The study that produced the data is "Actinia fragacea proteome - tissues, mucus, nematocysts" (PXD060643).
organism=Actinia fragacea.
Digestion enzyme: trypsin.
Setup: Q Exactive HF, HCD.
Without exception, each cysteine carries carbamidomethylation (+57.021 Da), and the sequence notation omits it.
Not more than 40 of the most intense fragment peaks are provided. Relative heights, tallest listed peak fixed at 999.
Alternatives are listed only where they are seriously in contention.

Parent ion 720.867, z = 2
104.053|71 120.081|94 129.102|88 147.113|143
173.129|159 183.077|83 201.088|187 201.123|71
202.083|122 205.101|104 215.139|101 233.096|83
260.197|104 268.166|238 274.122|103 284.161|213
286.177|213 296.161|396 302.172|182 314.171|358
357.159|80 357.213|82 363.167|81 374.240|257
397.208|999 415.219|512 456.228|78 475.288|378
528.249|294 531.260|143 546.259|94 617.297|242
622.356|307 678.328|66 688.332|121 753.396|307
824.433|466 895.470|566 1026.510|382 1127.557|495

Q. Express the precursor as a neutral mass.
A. Neutral mass = 2 × (m/z − 1.00728) = 1439.719 Da.

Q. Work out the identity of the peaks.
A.
147.113 → y1 +K
260.197 → y2 +L
374.240 → y3 +N
475.288 → y4 +T
622.356 → y5 +F
753.396 → y6 +M
824.433 → y7 +A
895.470 → y8 +A
1026.510 → y9 +M
1127.557 → y10 +T
201.088 → b2 +(+42.01)-AS
314.171 → b3 +I
415.219 → b4 +T
546.259 → b5 +M
617.297 → b6 +A
688.332 → b7 +A
129.102 → y1-H2O
357.213 → y3-NH3
183.077 → b2-H2O
296.161 → b3-H2O
397.208 → b4-H2O
528.249 → b5-H2O
286.177 → a3
173.129 → internal SI-CO
201.123 → internal SI
205.101 → internal TM-CO
215.139 → internal IT
233.096 → internal TM
274.122 → internal MAA
284.161 → internal SIT-H2O
302.172 → internal SIT
363.167 → internal FTN
104.053 → imm(M)
120.081 → imm(F)

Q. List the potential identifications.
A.
1) (+42.01)-ASITMAAMFTNLK | 99%

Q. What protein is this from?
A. Calcium homeostasis modulator protein 5-like (LOC116301461, A0A6P8IIN2, Actinia tenebrosa), residues 2 to 14.